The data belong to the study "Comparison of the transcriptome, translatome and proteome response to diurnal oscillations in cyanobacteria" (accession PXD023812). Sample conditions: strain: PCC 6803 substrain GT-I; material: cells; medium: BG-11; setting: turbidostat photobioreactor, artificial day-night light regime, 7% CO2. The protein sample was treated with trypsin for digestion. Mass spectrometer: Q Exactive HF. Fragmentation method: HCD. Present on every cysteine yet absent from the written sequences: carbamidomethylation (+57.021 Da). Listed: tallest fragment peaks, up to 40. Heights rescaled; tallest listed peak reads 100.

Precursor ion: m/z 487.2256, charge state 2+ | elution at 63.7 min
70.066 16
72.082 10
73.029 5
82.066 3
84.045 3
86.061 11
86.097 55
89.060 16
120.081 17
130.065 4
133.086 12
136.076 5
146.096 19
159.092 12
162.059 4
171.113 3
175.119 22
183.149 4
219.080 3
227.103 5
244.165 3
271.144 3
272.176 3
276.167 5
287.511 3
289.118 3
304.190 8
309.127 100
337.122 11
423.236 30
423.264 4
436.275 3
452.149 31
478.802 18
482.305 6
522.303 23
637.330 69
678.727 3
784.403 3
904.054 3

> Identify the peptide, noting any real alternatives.
(+42.01)-M(+15.99)FDVFTR
Chance of being right: 0.99

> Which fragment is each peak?
72.082 -> immonium V, 120.081 -> immonium F, 162.059 -> a1, 175.119 -> y1, 276.167 -> y2, 309.127 -> a2, 337.122 -> b2, 423.236 -> y3, 452.149 -> b3, 522.303 -> y4, 637.330 -> y5, 784.403 -> y6